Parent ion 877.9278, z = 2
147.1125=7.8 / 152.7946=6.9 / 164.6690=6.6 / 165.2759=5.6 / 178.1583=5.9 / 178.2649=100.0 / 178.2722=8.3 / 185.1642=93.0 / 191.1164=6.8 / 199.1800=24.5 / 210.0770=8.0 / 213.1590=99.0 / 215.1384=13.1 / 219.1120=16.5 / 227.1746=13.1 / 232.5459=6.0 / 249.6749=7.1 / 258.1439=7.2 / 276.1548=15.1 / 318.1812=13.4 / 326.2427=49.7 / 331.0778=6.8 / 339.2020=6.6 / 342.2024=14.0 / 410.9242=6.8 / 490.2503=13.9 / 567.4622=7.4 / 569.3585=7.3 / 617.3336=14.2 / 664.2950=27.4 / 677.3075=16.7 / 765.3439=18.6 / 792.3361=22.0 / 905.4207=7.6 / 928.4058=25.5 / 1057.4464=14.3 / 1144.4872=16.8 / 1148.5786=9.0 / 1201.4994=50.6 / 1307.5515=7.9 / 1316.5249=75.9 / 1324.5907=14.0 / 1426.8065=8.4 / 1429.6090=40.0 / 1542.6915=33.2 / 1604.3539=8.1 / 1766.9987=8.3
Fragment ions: 213.1590 (b2), 185.1642 (a2), 1316.5249 (y11), 1201.4994 (y10), 326.2427 (b3), 1429.6090 (y12), 1542.6915 (y13), 664.2950 (y5), 928.4058 (y7), 199.1800 (internal-IL-CO), 765.3439 (y6), 1144.4872 (y9), 276.1548 (y2), 1057.4464 (y8), 342.2024 (internal-LLD), 490.2503 (y4), 227.1746 (internal-IL), 147.1125 (y1), 258.1439 (y2-H2O)
Call: VILLDGSEYTC(+71.04)DVEK, 0.90
Modified residues: propionamide on C11
Chemical formula: C76H123N17O28S
Calculated monoisotopic mass: 1753.8444 Da
Error: -1.9 ppm
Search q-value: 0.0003
Protein match: Erythrocyte membrane protein band 4.1 like 3 (EPB41L3, A0A2I3LM92)
Neutral mass: 1753.841 Da
Residues the ladder does not order: V1-I2, D12-V13

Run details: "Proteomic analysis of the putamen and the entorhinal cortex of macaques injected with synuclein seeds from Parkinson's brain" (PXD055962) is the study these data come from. Putamen and entorhinal cortex patches lysed in RIPA; 5 µg protein short SDS-PAGE, in-gel trypsin digestion, peptide extraction; label-free LC-MS/MS on Orbitrap Fusion Lumos. The sample: organism: Papio (baboon). Digestion of the proteins employed trypsin. Data were collected with HCD fragmentation on Orbitrap Fusion Lumos.